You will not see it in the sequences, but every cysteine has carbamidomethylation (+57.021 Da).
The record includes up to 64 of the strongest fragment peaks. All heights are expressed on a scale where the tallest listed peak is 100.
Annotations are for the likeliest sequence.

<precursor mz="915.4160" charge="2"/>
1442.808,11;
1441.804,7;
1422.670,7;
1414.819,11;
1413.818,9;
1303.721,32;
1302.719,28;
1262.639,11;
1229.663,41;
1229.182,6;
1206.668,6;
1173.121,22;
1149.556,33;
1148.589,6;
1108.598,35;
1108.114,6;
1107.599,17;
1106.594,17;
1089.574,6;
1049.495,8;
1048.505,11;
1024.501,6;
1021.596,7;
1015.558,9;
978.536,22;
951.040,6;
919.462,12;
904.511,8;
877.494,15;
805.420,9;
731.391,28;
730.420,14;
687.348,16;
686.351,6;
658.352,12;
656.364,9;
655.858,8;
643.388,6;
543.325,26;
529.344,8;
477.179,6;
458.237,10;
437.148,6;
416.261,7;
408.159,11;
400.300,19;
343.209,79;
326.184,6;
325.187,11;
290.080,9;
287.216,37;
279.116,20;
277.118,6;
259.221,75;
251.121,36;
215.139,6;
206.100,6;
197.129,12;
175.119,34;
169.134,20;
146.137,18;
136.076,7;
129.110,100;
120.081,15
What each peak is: y1 at 175.119; y3 at 343.209; y4 at 458.237; y6 at 658.352; y7 at 805.420; y8 at 919.462; y9 at 1048.505; y10 at 1149.556; y11 at 1262.639; y12 at 1422.670; b2 at 279.116; b3 at 408.159; y3-NH3 at 326.184; a2 at 251.121; internal FEC at 437.148; immonium F at 120.081
Plausible peptides:
1) MFECITENFSIDPAR (confident, 99%)
PTMs: only the fixed ones
Calculated mass: 1828.8124 Da
Bonds covered: 11 of 14
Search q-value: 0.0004
Peptide ends: one end was not made by the enzyme
Residues whose order the peaks leave open: M1-F2, S10-I11, P13-A14

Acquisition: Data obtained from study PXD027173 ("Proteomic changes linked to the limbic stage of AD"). The material is from Homo sapiens. Sample conditions: material: brain tissue, entorhinal cortex; clinical group: Alzheimer's disease (Braak stage III-IV); extract: NAS-d3 chemical acetylation, unenriched peptides (global proteome and acetylome). Peptides were produced with trypsin as the protease. Instrument: Q Exactive HF, HCD.